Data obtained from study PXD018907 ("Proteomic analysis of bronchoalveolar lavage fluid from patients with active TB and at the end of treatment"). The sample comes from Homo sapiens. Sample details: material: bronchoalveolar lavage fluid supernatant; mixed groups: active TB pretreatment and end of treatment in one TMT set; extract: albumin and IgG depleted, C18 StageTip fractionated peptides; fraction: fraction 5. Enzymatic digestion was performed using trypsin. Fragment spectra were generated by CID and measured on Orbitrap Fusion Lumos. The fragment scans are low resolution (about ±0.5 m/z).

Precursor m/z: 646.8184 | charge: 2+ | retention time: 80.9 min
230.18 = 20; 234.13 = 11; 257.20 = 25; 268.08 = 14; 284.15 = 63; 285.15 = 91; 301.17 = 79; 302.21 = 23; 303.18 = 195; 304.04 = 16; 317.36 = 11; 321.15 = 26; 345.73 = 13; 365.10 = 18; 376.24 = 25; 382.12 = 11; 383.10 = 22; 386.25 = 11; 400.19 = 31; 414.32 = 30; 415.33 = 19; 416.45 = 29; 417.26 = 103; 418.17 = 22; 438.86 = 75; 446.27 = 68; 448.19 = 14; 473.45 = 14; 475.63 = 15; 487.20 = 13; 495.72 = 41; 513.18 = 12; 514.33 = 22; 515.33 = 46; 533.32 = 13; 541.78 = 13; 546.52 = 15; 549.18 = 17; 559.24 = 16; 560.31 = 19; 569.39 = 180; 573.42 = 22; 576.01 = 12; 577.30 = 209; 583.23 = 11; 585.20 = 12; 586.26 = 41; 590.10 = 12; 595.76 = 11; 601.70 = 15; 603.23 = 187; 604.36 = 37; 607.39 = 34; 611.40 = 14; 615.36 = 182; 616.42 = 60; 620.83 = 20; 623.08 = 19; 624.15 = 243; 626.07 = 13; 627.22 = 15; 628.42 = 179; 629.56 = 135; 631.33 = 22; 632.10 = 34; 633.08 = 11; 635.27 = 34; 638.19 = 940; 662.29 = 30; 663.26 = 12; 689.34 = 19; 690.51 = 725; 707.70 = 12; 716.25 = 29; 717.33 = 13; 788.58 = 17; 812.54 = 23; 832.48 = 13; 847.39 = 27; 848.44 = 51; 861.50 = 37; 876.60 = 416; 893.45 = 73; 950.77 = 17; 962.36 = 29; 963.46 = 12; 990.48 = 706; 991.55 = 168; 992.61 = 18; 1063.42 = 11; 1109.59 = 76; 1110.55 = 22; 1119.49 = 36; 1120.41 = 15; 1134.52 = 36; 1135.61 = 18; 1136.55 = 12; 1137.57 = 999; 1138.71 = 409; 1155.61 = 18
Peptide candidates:
1. [TMT6plex]-SEMIWNFH - very high
PTMs: a TMT 6/10/11-plex tag on the N-terminus; Chemical formula: C57[13C]4H86N13[15N]O15S; Calculated mass: 1291.6222 Da; Explained intensity: 68%; Protein's organism: Homo sapiens; Observed mass: 1291.622 Da; Cleavage: one end was not made by the enzyme
Annotation: 1137.57 -> b7, 638.19 -> precursor-H2O²⁺, 690.51 -> b4, 990.48 -> b6, 876.60 -> b5, 1138.71 -> b7+i, 577.30 -> b3, 303.18 -> y2, 603.23 -> y4, 991.55 -> b6+i, 417.26 -> y3, 285.15 -> y2-H2O, 1109.59 -> a7, 446.27 -> b2, 848.44 -> a5, 586.26 -> y4-NH3, 604.36 -> y4+i, 1119.49 -> b7-H2O, 400.19 -> y3-NH3, 847.39 -> y6, 418.17 -> y3+i, 1120.41 -> b7-H2O+i